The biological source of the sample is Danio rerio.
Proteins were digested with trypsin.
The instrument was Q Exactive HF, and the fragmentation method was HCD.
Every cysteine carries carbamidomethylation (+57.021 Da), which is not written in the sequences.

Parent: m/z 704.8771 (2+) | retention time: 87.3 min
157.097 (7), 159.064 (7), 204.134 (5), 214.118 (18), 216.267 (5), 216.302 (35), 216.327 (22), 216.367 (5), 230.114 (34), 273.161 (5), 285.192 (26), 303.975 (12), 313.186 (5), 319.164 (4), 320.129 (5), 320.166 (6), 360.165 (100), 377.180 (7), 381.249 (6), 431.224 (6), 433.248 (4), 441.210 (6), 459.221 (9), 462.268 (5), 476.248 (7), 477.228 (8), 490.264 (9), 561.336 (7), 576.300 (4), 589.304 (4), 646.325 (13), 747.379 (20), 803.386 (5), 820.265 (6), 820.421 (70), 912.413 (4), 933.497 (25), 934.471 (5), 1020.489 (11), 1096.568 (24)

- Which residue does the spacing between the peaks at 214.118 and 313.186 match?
  Gap: 99.068 | Match: valine (V) | Residue mass: 99.068

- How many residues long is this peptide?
  The peptide has 13 residues.

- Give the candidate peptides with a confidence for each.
  VGGVYLPFVDNTK
Probability: 0.99
Next best: none

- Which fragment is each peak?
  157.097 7 b2
159.064 7 ?
204.134 5 ?
214.118 18 b3
216.267 5 ?
216.302 35 ?
216.327 22 ?
216.367 5 ?
230.114 34 ?
273.161 5 ?
285.192 26 a4
303.975 12 ?
313.186 5 b4
319.164 4 ?
320.129 5 ?
320.166 6 ?
360.165 100 ?
377.180 7 internal-GGVY
381.249 6 ?
431.224 6 ?
433.248 4 ?
441.210 6 ?
459.221 9 y4-H2O
462.268 5 ?
476.248 7 b5
477.228 8 y4
490.264 9 ?
561.336 7 ?
576.300 4 y5
589.304 4 ?
646.325 13 y12-H2O^2+
747.379 20 ?
803.386 5 y7-NH3
820.265 6 ?
820.421 70 y7
912.413 4 ?
933.497 25 y8
934.471 5 ?
1020.489 11 ?
1096.568 24 y9

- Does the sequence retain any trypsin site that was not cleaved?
  None were missed.

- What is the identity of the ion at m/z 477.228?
  Peak at m/z 477.228, assigned y4: the last 4 residues (DNTK), charge 1+.

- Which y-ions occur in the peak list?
  y4, y5, y7, y8 and y9.

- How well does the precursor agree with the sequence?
  The computed m/z is 704.8772; the error is therefore -0.1 ppm.